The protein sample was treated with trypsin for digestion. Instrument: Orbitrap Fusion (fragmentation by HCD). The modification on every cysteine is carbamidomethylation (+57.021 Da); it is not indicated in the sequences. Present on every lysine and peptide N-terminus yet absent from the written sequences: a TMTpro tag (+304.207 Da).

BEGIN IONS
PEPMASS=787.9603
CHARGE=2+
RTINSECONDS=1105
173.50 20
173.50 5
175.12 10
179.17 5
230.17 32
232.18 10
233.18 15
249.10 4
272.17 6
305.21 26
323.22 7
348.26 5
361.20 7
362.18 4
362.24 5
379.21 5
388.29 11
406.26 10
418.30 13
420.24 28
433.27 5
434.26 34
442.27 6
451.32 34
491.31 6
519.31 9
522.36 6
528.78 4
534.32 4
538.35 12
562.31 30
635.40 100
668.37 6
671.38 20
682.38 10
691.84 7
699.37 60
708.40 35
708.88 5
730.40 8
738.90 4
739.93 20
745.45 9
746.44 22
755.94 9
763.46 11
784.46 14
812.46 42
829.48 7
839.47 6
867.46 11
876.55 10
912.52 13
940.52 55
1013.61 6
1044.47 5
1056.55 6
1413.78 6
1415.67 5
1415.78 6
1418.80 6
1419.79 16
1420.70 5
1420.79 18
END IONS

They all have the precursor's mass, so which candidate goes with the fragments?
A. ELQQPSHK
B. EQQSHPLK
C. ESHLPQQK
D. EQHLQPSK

EQHLQPSK, labeled D. Totals of matched b and y ions: 2 for A, 4 for B, 2 for C and 11 for D.

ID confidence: 99%
Interpreted peaks:
m/z 305.21: whole tag
m/z 379.21: QHL internal
m/z 406.26: a1
m/z 434.26: b1
m/z 451.32: y1
m/z 534.32: a2
m/z 538.35: y2
m/z 562.31: b2
m/z 635.40: y3
m/z 671.38: a3
m/z 699.37: b3
m/z 745.45: y4-H2O
m/z 746.44: y4-NH3
m/z 763.46: y4
m/z 784.46: a4
m/z 812.46: b4
m/z 876.55: y5
m/z 912.52: a5
m/z 940.52: b5
m/z 1013.61: y6